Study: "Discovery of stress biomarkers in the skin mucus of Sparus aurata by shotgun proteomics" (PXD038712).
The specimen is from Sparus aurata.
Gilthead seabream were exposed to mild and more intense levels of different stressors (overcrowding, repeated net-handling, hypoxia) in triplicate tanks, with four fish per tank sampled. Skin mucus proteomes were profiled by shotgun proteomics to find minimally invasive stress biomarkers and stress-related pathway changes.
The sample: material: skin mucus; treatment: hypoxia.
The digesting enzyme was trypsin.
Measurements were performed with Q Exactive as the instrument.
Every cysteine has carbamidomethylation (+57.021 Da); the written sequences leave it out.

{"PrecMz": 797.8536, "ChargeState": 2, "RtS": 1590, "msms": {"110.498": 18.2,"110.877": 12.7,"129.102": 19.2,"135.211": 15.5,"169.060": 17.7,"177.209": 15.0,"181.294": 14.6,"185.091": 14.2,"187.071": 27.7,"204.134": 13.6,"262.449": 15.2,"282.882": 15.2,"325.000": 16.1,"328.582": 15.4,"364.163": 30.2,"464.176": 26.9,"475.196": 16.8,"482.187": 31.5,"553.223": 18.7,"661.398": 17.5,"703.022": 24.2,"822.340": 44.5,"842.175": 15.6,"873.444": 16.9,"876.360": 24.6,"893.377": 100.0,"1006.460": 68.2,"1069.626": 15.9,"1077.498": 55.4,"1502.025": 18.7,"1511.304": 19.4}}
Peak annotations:
129.10,y1-H2O
169.06,b2-H2O
187.07,b2
204.13,y2
364.16,y3
475.20,y4-NH3
822.34,y7
893.38,y8
1006.46,y9
1077.50,y10
Leading candidate: EGETTALANDTQCGK [99%]
Modified residues: only the fixed ones
Monoisotopic mass: 1593.6941 Da
Backbone bonds with an ion: 7 of 14
Observed mass: 1593.693 Da
Order not fixed by the main ion series: E1-G2, E3-T5, N9-Q12, G14-K15